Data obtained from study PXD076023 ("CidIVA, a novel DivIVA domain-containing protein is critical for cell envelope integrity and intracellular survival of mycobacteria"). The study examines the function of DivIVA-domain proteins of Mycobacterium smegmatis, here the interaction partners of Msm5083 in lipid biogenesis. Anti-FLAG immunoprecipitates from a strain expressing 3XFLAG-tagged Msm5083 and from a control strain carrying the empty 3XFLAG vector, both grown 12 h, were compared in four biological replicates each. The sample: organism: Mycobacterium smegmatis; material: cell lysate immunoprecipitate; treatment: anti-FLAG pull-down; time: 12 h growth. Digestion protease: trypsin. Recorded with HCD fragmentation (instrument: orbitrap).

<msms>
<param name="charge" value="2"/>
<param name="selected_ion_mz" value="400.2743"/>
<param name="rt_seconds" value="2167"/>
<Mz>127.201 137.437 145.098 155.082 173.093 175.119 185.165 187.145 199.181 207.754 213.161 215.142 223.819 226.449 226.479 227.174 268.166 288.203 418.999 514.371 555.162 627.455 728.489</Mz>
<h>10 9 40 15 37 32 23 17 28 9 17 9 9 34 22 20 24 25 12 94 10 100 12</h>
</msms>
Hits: {"ATLILLR": 0.99}
Modifications: none
Theoretical neutral mass: 798.5327 Da
Precursor error: +1.7 ppm
Intensity explained: 68%
Order not shown by the fragments: A1-T2
Peak annotations:
mz,ion
145.098,a2
155.082,b2-H2O
173.093,b2
175.119,y1
199.181,internal LI-CO
227.174,internal LI
268.166,b3-H2O
288.203,y2
514.371,y4
627.455,y5